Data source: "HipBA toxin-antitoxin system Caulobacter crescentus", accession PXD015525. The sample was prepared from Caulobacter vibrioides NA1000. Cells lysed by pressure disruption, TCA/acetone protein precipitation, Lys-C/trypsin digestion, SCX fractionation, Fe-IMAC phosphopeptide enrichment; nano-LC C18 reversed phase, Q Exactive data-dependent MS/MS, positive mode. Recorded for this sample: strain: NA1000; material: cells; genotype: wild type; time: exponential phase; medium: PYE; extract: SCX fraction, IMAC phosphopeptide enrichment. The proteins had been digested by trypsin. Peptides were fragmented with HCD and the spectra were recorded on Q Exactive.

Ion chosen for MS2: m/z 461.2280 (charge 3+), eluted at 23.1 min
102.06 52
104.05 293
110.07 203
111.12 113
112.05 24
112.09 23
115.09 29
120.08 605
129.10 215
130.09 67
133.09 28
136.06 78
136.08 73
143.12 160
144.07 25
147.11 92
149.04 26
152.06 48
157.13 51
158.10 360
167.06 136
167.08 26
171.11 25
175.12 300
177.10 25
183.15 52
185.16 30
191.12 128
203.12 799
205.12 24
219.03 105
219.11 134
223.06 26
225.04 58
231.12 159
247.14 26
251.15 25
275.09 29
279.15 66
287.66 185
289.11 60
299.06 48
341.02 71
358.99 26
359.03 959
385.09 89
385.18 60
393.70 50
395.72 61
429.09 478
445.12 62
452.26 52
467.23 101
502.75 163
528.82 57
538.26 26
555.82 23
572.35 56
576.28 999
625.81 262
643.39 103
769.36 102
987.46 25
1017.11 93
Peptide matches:
  MVFAFPDRNER (0.99)
Modifications: none | Calculated mass: 1380.6609 Da | Explained intensity: 51% | Backbone bonds with an ion: 7 of 10 | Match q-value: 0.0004 | Taxon: Caulobacter vibrioides
Fragment annotation:
imm E	102.06
imm M	104.05
imm R-NH3	112.09
imm F	120.08
y1	175.12
int FA-CO	191.12
a2	203.12
int FA	219.11
b2	231.12
int VF	247.14
y4-NH3++	279.15
y4++	287.66
y6-NH3++	385.18
y6++	393.70
y7++	467.23
y8++	502.75
y9++	576.28
y10++	625.81
y6-NH3	769.36
y8-NH3	987.46